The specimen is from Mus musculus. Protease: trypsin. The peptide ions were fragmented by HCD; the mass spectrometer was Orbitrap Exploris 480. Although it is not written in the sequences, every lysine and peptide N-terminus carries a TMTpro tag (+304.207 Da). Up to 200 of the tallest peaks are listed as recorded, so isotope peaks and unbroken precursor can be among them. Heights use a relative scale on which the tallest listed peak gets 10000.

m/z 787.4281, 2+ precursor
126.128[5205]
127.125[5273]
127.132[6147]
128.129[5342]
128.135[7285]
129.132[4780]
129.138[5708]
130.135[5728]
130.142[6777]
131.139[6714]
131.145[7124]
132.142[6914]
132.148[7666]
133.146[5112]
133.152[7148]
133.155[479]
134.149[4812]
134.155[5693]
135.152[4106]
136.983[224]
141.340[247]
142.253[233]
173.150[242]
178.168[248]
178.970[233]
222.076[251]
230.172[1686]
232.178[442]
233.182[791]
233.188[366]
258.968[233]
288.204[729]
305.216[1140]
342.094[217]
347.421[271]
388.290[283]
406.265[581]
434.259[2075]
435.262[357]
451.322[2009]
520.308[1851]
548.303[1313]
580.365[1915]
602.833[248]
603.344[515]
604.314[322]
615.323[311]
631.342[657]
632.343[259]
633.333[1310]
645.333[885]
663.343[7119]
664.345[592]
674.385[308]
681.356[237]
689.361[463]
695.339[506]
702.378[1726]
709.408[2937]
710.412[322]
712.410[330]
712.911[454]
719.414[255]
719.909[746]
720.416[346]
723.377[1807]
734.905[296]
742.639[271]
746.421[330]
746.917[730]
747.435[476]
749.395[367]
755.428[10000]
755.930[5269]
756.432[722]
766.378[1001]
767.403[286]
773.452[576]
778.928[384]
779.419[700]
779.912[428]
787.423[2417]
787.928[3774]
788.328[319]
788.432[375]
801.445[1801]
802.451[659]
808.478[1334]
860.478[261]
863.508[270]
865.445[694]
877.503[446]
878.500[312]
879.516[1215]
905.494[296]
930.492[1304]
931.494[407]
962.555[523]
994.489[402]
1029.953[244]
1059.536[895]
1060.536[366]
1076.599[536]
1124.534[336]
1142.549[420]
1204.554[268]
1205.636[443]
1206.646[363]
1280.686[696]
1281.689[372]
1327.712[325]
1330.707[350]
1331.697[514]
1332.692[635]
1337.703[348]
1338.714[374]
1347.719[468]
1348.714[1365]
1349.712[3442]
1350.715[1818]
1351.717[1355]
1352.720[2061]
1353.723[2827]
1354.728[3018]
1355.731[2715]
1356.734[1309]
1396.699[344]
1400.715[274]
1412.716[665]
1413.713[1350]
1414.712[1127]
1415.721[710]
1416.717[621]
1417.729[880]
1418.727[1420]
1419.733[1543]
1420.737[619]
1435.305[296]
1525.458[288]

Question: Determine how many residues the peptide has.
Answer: Number of residues: 8.

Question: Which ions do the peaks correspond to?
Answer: 451.322 is y1+; 580.365 is y2+; 709.408 is y3+; 808.478 is y4+; 879.516 is y5+; 434.259 is b1+; 548.303 is b2+; 695.339 is b3+; 766.378 is b4+; 865.445 is b5+; 994.489 is b6+; 962.555 is y6-CH4SO+; 1076.599 is y7-CH4SO+; 631.342 is b3-CH4SO+; 702.378 is b4-CH4SO+; 801.445 is b5-CH4SO+; 930.492 is b6-CH4SO+; 1059.536 is b7-CH4SO+; 406.265 is a1+; 520.308 is a2+; 755.428 is parent-CH4SO++; 787.423 is parent++; 305.216 is cleaved tag; 126.128 is tag reporter; 127.125 is tag reporter; 127.132 is tag reporter; 128.129 is tag reporter; 128.135 is tag reporter; 129.132 is tag reporter; 129.138 is tag reporter; 130.135 is tag reporter; 130.142 is tag reporter; 131.139 is tag reporter; 131.145 is tag reporter; 132.142 is tag reporter; 132.148 is tag reporter; 133.146 is tag reporter; 133.152 is tag reporter; 133.155 is tag reporter; 134.149 is tag reporter; 134.155 is tag reporter; 135.152 is tag reporter; 435.262 is b1+ isotope; 632.343 is b3-CH4SO+ isotope; 710.412 is y3+ isotope; 755.930 is parent-CH4SO++ isotope; 756.432 is parent-CH4SO++ 2nd isotope; 787.928 is parent++ isotope; 788.432 is parent++ 2nd isotope; 802.451 is b5-CH4SO+ isotope; 931.494 is b6-CH4SO+ isotope; 1060.536 is b7-CH4SO+ isotope

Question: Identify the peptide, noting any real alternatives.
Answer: ENM(ox)AVEEK
ID confidence: 99%